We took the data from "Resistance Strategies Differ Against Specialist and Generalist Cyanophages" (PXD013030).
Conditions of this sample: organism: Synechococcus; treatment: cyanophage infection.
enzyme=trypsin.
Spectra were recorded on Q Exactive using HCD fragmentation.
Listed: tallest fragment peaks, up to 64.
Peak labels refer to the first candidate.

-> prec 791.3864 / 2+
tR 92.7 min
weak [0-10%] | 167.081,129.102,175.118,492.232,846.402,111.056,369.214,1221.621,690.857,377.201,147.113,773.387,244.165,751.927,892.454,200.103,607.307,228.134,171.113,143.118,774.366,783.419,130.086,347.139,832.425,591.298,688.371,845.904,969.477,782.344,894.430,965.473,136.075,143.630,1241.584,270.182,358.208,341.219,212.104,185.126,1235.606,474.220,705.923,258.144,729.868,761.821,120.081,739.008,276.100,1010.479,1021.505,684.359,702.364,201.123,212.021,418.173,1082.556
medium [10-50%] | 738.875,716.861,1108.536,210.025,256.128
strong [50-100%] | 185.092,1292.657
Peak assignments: {"147.113": "y(1)", "377.201": "y(3)", "492.232": "y(4)", "591.298": "y(5)", "892.454": "y(8)", "1021.505": "y(9)", "1108.536": "y(10)", "1221.621": "y(11)", "1292.657": "y(12)", "129.102": "y(1)-H2O", "130.086": "y(1)-NH3", "258.144": "y(2)-H2O", "474.220": "y(4)-H2O"}
Candidate: GTMAISESTLVDTEK (99%)
Modified residues: none; Chemical formula: C65H112N16O27S; Precursor error: -1.3 ppm; Cleavages seen: 9 of 14; Measured neutral mass: 1580.758 Da; Specificity: one end was not made by the enzyme